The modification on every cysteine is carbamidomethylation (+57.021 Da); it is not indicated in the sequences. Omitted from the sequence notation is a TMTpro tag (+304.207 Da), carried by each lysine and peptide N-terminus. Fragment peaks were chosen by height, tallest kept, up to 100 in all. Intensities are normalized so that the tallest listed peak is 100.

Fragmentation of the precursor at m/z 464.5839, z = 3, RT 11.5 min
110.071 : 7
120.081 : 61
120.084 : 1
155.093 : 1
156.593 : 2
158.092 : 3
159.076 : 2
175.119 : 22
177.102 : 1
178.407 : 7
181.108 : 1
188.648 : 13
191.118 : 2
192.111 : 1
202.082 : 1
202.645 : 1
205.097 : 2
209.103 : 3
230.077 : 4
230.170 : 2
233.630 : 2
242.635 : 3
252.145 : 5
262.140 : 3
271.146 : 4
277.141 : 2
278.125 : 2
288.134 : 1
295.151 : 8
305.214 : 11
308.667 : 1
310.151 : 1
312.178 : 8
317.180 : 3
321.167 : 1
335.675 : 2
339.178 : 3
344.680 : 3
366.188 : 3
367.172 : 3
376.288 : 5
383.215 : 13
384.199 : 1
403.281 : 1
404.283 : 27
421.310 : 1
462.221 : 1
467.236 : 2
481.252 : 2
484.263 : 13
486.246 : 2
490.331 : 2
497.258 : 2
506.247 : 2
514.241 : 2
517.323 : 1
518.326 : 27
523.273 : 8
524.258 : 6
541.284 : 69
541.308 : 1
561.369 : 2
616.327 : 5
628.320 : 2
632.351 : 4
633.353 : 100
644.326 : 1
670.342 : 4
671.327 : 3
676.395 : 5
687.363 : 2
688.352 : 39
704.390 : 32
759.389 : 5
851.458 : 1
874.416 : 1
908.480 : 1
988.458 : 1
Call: VNDAFGTAHR (prob. 99%)
Modifications: only the fixed ones; Chemical formula: C54[13C]7H95N17[15N]2O18; Calculated mass: 1390.7278 Da; Share of listed intensity explained: 88%; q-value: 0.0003; Measured neutral mass: 1390.730 Da; Order not fixed by the main ion series: none
Peak identities: immonium H 110.07, immonium F 120.08, y2^2+ 156.59, y1-NH3 158.09, int(GT) 159.08, y1 175.12, int(FG-CO) 177.10, int(AH-CO) 181.11, y3^2+ 192.11, int(ND-CO) 202.08, int(FG) 205.10, int(AH) 209.10, int(ND) 230.08, y4-H2O^2+ 233.63, y4^2+ 242.64, y5-H2O^2+ 262.14, y5^2+ 271.15, y2-NH3 295.15, whole tag 305.21, int(TAH) 310.15, y2 312.18, y6-H2O^2+ 335.68, y6^2+ 344.68, y3-NH3 366.19, int(GTAH) 367.17, a1 376.29, y3 383.22, b1 404.28, y4-NH3 467.24, y4 484.26, a2 490.33, b2 518.33, y5-H2O 523.27, y5-NH3 524.26, y5 541.28, b3-NH3 616.33, b3 633.35, y6-H2O 670.34, y6-NH3 671.33, a4 676.40, b4-NH3 687.36, y6 688.35, b4 704.39, y7 759.39, b5 851.46, y8 874.42, b6 908.48, y9 988.46

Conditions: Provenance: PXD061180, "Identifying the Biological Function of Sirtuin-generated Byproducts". Organism of origin: Homo sapiens. Recorded for this sample: strain: HCT116; material: cell lysate; extract: soluble fraction after 48-58 °C heat gradient; multiplexed treatments: water control, O-acetyl-ADP-ribose, ADP-ribose, nicotinamide, NAD, AMP (1 mM each). Digestion was done with trypsin. Which instrument and fragmentation? Orbitrap Fusion Lumos and HCD.